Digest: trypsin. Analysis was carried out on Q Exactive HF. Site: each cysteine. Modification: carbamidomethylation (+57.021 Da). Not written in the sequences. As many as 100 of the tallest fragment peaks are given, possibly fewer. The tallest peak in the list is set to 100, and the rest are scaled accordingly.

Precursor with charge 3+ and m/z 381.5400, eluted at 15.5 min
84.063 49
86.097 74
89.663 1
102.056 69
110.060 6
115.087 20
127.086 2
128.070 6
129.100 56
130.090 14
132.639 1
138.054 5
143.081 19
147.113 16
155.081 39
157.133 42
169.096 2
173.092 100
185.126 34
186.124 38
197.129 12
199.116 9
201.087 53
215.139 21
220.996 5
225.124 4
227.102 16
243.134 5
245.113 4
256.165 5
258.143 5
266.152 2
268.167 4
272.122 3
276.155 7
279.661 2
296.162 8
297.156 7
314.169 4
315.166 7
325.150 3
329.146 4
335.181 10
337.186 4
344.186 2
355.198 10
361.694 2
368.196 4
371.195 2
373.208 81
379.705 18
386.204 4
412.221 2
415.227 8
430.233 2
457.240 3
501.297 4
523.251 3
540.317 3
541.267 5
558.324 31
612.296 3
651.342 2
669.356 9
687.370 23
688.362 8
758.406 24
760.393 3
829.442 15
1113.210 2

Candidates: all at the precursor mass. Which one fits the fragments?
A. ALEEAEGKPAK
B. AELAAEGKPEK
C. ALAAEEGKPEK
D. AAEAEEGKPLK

B, that is, AELAAEGKPEK. Ion matches (b and y): 5 for A, 14 for B, 10 for C and 3 for D.

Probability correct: 99%
Annotation: imm L/I at 86.097 | imm E at 102.056 | int AA-CO at 115.087 | int AA at 143.081 | y1+ at 147.113 | int LA-CO at 157.133 | a2+ at 173.092 | int LA at 185.126 | int GK at 186.124 | b2+ at 201.087 | int EL-CO at 215.139 | int EL-H2O at 225.124 | int PE at 227.102 | int EL at 243.134 | int LAA at 256.165 | y2-H2O+ at 258.143 | int AAE at 272.122 | y2+ at 276.155 | y5++ at 279.661 | b3-H2O+ at 296.162 | int EGK-H2O at 297.156 | b3+ at 314.169 | int EGK at 315.166 | int AAEG at 329.146 | y6-H2O++ at 335.181 | y6++ at 344.186 | y3-H2O+ at 355.198 | y7-NH3++ at 371.195 | y3+ at 373.208 | y7++ at 379.705 | int AEGK at 386.204 | int EGKP at 412.221 | y8++ at 415.227 | y4+ at 501.297 | y5-H2O+ at 540.317 | y5+ at 558.324 | y6-H2O+ at 669.356 | y6+ at 687.370 | y7+ at 758.406 | y8+ at 829.442